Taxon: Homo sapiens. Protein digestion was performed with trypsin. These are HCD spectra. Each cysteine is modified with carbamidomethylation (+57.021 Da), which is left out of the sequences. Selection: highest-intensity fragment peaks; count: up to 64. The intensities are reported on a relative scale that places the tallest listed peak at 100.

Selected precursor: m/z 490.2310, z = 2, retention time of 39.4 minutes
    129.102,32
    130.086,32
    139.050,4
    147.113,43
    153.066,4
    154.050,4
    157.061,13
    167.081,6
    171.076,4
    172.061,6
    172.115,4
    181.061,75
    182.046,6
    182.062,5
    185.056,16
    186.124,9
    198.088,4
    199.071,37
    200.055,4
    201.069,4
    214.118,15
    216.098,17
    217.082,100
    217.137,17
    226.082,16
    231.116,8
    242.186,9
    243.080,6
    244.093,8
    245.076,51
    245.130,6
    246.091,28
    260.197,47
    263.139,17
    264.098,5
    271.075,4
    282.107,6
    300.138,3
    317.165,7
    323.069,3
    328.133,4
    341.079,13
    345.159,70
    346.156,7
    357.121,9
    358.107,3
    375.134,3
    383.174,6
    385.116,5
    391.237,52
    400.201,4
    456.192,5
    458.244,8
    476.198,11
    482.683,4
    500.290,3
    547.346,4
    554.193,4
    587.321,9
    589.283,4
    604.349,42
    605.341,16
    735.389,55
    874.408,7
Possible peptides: {"N[Deamidated]EMNVMLK": "98%"}
PTMs: deamidation on N1
Elemental formula: C40H70N10O14S2
Precursor error: -4.1 ppm
Explained intensity: 64%
Bonds covered: 5 of 7
Measured neutral mass: 978.447 Da
Fragment assignments:
m/z 147.113: y1
m/z 260.197: y2
m/z 391.237: y3
m/z 604.349: y5
m/z 735.389: y6
m/z 245.076: b2
m/z 129.102: y1-H2O
m/z 130.086: y1-NH3
m/z 242.186: y2-H2O
m/z 587.321: y5-NH3
m/z 358.107: b3-H2O
m/z 217.082: a2
m/z 186.124: internal NV-CO
m/z 214.118: internal NV
m/z 217.137: internal ML-CO
m/z 231.116: internal VM
m/z 245.130: internal ML
m/z 246.091: internal MN
m/z 345.159: internal MNV
m/z 357.121: internal EMN-H2O
m/z 375.134: internal EMN
m/z 458.244: internal NVML
m/z 476.198: internal MNVM